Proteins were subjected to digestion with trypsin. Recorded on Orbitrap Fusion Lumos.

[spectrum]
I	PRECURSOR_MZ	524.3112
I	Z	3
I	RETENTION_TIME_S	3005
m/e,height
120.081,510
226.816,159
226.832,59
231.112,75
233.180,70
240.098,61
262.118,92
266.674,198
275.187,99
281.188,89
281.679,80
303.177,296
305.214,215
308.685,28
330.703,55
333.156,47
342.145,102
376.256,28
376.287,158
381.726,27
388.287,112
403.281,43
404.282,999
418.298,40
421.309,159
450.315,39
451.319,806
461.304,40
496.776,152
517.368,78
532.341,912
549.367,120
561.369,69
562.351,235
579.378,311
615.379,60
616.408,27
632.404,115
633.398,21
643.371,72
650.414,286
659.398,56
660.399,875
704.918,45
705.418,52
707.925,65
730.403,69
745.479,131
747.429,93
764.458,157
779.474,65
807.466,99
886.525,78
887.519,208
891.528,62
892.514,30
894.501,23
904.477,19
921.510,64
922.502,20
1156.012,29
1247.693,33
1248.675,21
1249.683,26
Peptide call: [+304.2071]-VQQFNAQK[+304.2071]
Probability: 99%
Mods: a TMTpro tag on the N-terminus and a TMTpro tag on K8
Molecular formula: C58[13C]14H117N15[15N]4O19
Precursor mass error: -0.4 ppm
Explained intensity: 67%
Observed mass: 1569.912 Da
Cleavage: one end was not made by the enzyme
Stretches of unproven order: none
What each peak is:
- 451.319: y1+
- 579.378: y2+
- 650.414: y3+
- 764.458: y4+
- 404.282: b1+
- 532.341: b2+
- 660.399: b3+
- 807.466: b4+
- 921.510: b5+
- 561.369: y2-H2O+
- 562.351: y2-NH3+
- 281.679: y2-NH3++
- 747.429: y4-NH3+
- 894.501: y5-NH3+
- 643.371: b3-NH3+
- 904.477: b5-NH3+
- 376.287: a1+
- 632.404: a3+
- 779.474: a4+
- 262.118: int(FN)
- 333.156: int(FNA)
- 120.081: imm. F
- 305.214: intact tag